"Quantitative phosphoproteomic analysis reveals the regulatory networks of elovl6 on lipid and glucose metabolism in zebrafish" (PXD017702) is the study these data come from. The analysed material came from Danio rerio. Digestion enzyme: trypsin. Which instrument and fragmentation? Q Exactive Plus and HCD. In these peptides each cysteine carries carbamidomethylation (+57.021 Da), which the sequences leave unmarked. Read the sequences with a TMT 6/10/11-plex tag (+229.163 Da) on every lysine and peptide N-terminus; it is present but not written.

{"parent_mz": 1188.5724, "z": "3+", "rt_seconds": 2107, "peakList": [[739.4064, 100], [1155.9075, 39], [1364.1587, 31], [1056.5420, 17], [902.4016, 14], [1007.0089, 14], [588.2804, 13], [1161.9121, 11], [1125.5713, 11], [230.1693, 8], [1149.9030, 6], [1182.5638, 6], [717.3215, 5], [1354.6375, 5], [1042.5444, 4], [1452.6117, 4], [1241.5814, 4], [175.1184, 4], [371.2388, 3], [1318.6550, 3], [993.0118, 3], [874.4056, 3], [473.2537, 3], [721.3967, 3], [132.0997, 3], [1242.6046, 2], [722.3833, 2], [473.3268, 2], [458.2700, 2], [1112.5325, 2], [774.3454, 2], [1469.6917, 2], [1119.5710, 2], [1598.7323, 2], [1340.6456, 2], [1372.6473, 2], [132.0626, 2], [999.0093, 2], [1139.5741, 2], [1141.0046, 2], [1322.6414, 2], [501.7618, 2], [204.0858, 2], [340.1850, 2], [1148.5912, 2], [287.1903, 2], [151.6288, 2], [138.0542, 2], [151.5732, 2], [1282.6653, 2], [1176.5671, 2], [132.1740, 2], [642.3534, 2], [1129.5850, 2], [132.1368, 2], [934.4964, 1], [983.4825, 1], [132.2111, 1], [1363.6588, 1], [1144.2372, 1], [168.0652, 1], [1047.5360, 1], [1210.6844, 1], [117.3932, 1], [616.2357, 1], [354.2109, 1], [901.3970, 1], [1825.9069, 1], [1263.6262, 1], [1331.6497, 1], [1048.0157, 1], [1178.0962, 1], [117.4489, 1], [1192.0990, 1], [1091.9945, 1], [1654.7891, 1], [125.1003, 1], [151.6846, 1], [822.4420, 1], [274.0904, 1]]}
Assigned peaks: [(175.1184, "y1"), (371.2388, "y3"), (458.2700, "y4"), (642.3534, "y6"), (739.4064, "y7"), (1452.6117, "y13"), (983.4825, "y16++"), (1331.6497, "y22++"), (287.1903, "b1"), (473.2537, "b3"), (588.2804, "b4"), (717.3215, "b5"), (774.3454, "b6"), (902.4016, "b7"), (1112.5325, "b9"), (1241.5814, "b10"), (1340.6456, "b11"), (1469.6917, "b12"), (1598.7323, "b13"), (1007.0089, "b15++"), (1056.5420, "b16++"), (1148.5912, "b18++"), (1192.0990, "b19++"), (1322.6414, "b21++"), (354.2109, "y3-NH3"), (721.3967, "y7-H2O"), (722.3833, "y7-NH3"), (822.4420, "y8-H3PO4"), (1354.6375, "y13-H3PO4"), (934.4964, "y16-H3PO4++"), (999.0093, "y17-H3PO4++"), (1282.6653, "y22-H3PO4++"), (1047.5360, "b16-H2O++"), (1139.5741, "b18-H2O++"), (1364.1587, "b22-H3PO4++"), (874.4056, "a7"), (1155.9075, "precursor-H3PO4+++"), (1182.5638, "precursor-H2O+++"), (340.1850, "internal PLE"), (230.1693, "tag ion")]
Rank 1: GGEDEGQPLEVEEGKVPSSTCT(ph)PPSSPVR
Probability: 90%
Modified residues: phosphorylation on T22 | Mass error: +1.4 ppm | Matched intensity: 78% | Bond coverage: 21 of 28 | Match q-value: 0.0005 | Neutral mass: 3562.695 Da